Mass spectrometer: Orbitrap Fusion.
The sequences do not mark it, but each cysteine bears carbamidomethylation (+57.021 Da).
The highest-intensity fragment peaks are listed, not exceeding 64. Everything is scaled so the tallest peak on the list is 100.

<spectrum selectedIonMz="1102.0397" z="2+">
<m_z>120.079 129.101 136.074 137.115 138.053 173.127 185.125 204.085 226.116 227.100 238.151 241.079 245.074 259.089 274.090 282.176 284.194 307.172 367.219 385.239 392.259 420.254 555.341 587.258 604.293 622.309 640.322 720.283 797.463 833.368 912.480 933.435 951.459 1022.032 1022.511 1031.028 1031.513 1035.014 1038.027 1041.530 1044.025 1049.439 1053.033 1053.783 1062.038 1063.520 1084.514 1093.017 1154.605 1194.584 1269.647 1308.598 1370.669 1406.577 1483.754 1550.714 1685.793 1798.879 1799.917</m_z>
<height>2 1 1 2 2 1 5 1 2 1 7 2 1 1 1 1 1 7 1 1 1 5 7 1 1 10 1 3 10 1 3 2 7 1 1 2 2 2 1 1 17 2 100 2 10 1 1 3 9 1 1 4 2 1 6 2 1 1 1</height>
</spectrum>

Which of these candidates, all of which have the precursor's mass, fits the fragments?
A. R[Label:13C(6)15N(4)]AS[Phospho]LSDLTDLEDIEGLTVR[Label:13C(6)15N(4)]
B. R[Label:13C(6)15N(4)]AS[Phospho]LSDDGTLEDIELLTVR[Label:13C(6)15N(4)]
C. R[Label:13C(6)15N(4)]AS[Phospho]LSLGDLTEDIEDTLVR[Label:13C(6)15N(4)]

Best fit: A
The matched b and y ions number 18 for A, 8 for B and 5 for C.

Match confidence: secure, 99%
Fragment matches:
185.125: y1
238.151: b2
245.074: int. ED
284.194: y2
307.172: b3-H3PO4
367.219: y3-H2O
385.239: y3
420.254: b4-H3PO4
555.341: y5
587.258: b5-H2O
622.309: b6-H3PO4
720.283: b6
797.463: y7
833.368: b7
912.480: y8
951.459: b9-H3PO4
1041.530: y9
1049.439: b9
1053.033: prec-H3PO4²⁺
1093.017: prec-H2O²⁺
1154.605: y10
1269.647: y11
1308.598: b12-H3PO4
1370.669: y12
1406.577: b12
1483.754: y13
1550.714: b14-H3PO4
1685.793: y15
1798.879: y16